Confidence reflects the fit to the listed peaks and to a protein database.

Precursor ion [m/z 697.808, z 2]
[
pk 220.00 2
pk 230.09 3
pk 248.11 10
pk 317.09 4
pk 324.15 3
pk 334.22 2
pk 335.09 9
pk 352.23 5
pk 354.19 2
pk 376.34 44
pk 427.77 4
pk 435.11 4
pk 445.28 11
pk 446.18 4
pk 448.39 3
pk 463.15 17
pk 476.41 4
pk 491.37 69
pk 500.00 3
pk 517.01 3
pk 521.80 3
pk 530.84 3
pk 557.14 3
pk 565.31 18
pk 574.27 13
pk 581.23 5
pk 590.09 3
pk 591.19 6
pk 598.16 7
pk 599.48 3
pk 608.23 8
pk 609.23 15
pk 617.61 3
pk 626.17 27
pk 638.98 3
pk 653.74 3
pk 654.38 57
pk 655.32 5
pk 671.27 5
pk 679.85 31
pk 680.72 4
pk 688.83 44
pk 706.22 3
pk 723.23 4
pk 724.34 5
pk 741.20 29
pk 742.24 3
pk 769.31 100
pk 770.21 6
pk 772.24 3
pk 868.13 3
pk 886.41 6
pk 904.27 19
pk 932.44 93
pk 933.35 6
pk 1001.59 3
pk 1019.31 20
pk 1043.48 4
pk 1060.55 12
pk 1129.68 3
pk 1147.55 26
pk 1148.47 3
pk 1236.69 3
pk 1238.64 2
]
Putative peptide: C(+57.02)SSQYDYDK(+229.16) (99%)
Formula: C56[13C]4H88N13[15N]O22S
Share of listed intensity explained: 83%
Cleavages seen: 7 of 8
Neutral mass: 1393.601 Da
Order taken from the database: C1-S2
Peak labels: 220.00 -> a2+; 230.09 -> b2-H2O+; 248.11 -> b2+; 317.09 -> b3-H2O+; 335.09 -> b3+; 376.34 -> y1+; 435.11 -> a4+; 445.28 -> b4-H2O+; 463.15 -> b4+; 491.37 -> y2+; 530.84 -> y6++; 565.31 -> y7-H2O++; 574.27 -> y7++; 608.23 -> b5-H2O+; 609.23 -> b5-NH3+; 626.17 -> b5+; 654.38 -> y3+; 655.32 -> y3+ isotope; 688.83 -> parent-H2O++; 723.23 -> b6-H2O+; 741.20 -> b6+; 742.24 -> b6+ isotope; 769.31 -> y4+; 770.21 -> y4+ isotope; 886.41 -> b7-H2O+; 904.27 -> b7+; 932.44 -> y5+; 933.35 -> y5+ isotope; 1019.31 -> b8+; 1043.48 -> y6-NH3+; 1060.55 -> y6+; 1147.55 -> y7+; 1148.47 -> y7+ isotope

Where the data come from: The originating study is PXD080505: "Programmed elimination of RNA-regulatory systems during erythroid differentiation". Organisms in this study: Homo sapiens and Mus musculus. Sample details: material: sorted blood reticulocytes; method: TMT multiplexed, SPS-MS3 with FAIMS; fraction: BPRP fraction 04. Enzyme: trypsin. Fragmented using CID. Fragments were measured at unit resolution, so match them within 0.5 m/z.